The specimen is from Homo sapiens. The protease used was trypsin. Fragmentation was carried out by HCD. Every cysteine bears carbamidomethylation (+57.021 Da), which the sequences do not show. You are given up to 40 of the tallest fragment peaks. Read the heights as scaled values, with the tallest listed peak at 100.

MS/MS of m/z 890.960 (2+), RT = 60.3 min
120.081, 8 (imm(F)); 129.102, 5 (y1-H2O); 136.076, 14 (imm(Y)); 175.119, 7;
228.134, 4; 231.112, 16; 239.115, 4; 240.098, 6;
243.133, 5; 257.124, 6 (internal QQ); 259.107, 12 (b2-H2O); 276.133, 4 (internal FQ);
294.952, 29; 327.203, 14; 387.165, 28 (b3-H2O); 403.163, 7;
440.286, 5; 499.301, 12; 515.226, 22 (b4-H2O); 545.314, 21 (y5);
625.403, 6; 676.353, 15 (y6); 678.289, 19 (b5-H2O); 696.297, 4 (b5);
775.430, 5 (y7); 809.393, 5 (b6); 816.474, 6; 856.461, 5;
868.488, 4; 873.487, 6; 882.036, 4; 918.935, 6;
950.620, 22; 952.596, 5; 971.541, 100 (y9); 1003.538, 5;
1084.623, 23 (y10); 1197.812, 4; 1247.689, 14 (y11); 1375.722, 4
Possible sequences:
- EFQQYLPVVMGPLMK as its M+1 isotope | 0.90
Modifications: none
Backbone bonds with an ion: 6 of 14
Protein's organism: Homo sapiens